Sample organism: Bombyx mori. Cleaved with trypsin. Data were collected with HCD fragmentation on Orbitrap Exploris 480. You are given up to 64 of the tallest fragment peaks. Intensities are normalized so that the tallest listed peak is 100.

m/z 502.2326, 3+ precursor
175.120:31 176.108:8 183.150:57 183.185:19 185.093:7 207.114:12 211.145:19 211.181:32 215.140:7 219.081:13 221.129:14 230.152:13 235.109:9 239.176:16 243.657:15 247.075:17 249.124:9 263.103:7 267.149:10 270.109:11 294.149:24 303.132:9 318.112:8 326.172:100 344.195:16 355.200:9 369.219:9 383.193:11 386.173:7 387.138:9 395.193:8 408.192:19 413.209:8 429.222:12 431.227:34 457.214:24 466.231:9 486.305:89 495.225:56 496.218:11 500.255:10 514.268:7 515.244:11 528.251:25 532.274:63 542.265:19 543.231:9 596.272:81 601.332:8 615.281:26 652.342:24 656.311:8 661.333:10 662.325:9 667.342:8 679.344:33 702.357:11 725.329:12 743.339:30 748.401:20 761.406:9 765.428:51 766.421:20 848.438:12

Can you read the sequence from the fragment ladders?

Precursor m/z = 502.2326, charge = 3+, neutral mass = 1503.676 Da.

y ions, from the C-terminus, starting at water plus a proton (19.018):
y2 294.149: +275.131 = a gap that could be F + Q, or K + M(+15.99)
y3 408.192: +114.043 = N
y4 495.225: +87.033 = S
y5 596.272: +101.047 = T
y6 743.339: +147.067 = F
Remainder from the last y ion to MH+: 761.34 = residues left unassigned

b ions in order from the N-terminus, measured from a proton (1.007):
b2 211.145: +210.138 = a gap that could be L/I + P
b3 326.172: +115.027 = D
b4 457.214: +131.042 = M
b5 528.251: +71.037 = A
b6 615.281: +87.030 = S

Joining the ladders at b 615.281 and y 743.339: 147.07 = F

These singly charged ions give only part of the sequence: <gap 210.138>DMASFFTSN<gap 275.131>.

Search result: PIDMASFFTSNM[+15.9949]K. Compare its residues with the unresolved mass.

PI accounts for the 210.138 gap (calc. 210.137).
M[+15.9949]K accounts for the 275.131 gap (calc. 275.130).
Its calculated mass is 1503.674 Da, and the precursor gives 1503.676.

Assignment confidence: 99%
Peak assignments: 183.150 = a2 | 211.145 = b2 | 230.152 = y2-64 | 294.149 = y2 | 303.132 = TSN internal | 318.112 = DMA internal | 326.172 = b3 | 344.195 = y3-64 | 408.192 = y3 | 431.227 = y4-64 | 457.214 = b4 | 495.225 = y4 | 500.255 = a5 | 528.251 = b5 | 532.274 = y5-64 | 596.272 = y5 | 615.281 = b6 | 679.344 = y6-64 | 725.329 = y6-18 | 743.339 = y6